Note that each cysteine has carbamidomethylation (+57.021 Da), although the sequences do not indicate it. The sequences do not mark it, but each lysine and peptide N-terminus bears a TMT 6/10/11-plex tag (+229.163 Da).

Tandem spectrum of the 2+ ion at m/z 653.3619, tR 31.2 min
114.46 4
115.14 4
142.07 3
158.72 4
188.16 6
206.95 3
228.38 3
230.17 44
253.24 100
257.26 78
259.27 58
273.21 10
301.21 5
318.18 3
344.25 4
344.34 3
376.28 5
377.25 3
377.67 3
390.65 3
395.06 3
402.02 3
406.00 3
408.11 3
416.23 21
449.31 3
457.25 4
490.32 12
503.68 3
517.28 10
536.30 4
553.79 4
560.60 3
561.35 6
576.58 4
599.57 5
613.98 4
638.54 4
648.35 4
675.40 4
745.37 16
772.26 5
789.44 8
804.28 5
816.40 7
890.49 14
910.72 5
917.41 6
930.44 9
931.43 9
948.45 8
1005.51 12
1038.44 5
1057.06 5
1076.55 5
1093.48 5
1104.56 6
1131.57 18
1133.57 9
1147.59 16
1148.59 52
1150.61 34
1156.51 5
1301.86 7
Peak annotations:
whole tag: 230.17
b2: 416.23
b5: 745.37
y6: 890.49
y2: 490.32
y7: 1005.51
b3: 517.28
a1: 273.21
b7: 930.44
y5: 789.44
b6: 816.40
y3: 561.35
b1: 301.21
y1: 376.28
y4: 675.40
Sequence: ADTNNANK, secure
PTMs: only the fixed ones
Chemical formula: C48[13C]8H94N14[15N]2O19
Calculated monoisotopic mass: 1304.7090 Da
Precursor error: +0.2 ppm
Intensity explained: 25%
Protein's organism: Mytilus galloprovincialis
Observed mass: 1304.709 Da
Residues whose order the peaks leave open: none

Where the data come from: Sample organism: Mytilus galloprovincialis. Recorded for this sample: run type: fraction series; material: gills; mixed conditions: control, solvent control (acetone) and TDCPP 10 µg/L at 7 and 28 days; extract: high pH reversed-phase peptide fraction; fraction: fraction 3. Proteolysis: trypsin. The measurements were made on LTQ Orbitrap Elite.